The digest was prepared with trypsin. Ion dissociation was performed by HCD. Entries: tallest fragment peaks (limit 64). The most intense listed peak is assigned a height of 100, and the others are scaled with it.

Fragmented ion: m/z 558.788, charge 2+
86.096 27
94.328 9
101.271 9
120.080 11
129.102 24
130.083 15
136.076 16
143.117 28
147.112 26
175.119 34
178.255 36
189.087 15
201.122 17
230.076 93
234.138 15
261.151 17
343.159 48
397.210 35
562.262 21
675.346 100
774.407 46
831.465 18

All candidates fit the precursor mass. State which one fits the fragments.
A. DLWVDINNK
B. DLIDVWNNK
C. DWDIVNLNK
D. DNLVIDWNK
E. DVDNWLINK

The answer is DNLVIDWNK, option D. Counting the matched b and y ions gives 2 for A, 2 for B, 2 for C, 7 for D and 2 for E.

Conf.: confident
Peak annotations:
86.096 imm. L/I
129.102 y1-18
130.083 y1-17
147.112 y1
230.076 b2
261.151 y2
343.159 b3
562.262 y4
675.346 y5
774.407 y6